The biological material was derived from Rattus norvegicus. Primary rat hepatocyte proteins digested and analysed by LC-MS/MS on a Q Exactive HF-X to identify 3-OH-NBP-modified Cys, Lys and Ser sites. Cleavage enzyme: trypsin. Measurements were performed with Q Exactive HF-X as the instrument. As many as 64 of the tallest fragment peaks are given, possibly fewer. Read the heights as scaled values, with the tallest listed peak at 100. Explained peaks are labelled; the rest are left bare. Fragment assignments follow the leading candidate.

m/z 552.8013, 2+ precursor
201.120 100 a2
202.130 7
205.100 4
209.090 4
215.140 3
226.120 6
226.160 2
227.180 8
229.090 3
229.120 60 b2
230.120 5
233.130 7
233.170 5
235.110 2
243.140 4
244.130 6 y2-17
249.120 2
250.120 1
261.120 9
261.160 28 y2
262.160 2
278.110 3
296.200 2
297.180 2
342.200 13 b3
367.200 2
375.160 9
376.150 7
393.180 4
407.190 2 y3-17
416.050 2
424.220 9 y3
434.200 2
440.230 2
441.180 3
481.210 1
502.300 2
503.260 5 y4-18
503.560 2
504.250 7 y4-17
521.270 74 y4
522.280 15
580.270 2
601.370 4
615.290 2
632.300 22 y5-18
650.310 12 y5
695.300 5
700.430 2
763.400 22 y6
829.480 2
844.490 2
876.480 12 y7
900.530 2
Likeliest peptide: DLLLEPYNK - 0.99
Modified residues: none
Molecular formula: C51H81N11O16
Share of listed intensity explained: 71%
Bond coverage: 6 of 8
Species: Rattus norvegicus
Precursor neutral mass: 1103.588 Da